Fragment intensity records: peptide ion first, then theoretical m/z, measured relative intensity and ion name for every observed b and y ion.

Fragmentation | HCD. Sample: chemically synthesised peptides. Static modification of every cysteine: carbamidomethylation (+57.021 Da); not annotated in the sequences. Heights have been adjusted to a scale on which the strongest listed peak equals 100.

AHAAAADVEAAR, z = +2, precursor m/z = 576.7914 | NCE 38
175.119 = 12 (y1)
209.103 = 100 (b2)
246.156 = 2 (y2)
280.140 = 35 (b3)
317.193 = 11 (y3)
351.178 = 8 (b4)
354.177 = 1 (b8++)
422.215 = 3 (b5)
446.236 = 2 (y4)
493.252 = 1 (b6)
541.273 = 4 (y11++)
545.304 = 21 (y5)
608.279 = 1 (b7)
660.331 = 4 (y6)
707.347 = 1 (b8)
731.368 = 7 (y7)
802.405 = 10 (y8)
836.390 = 1 (b9)
873.442 = 20 (y9)
907.427 = 1 (b10)
944.480 = 34 (y10)
1081.538 = 1 (y11)

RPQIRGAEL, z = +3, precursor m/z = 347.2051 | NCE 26
132.102 = 50 (y1)
254.161 = 8 (b2)
326.206 = 7 (b5++)
354.717 = 7 (b6++)
382.220 = 4 (b3)
390.235 = 42 (b7++)
454.757 = 100 (b8++)

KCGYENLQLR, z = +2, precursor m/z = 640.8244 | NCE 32
175.119 = 17 (y1)
288.203 = 8 (y2)
289.133 = 20 (b2)
346.154 = 2 (b3)
416.262 = 11 (y3)
433.197 = 1 (b7++)
468.251 = 1 (y7++)
509.218 = 2 (b4)
529.346 = 9 (y4)
576.777 = 9 (y9++)
638.260 = 3 (b5)
643.389 = 26 (y5)
752.303 = 2 (b6)
772.431 = 25 (y6)
865.387 = 3 (b7)
935.495 = 15 (y7)
992.516 = 92 (y8)
1106.530 = 2 (b9)
1152.547 = 100 (y9)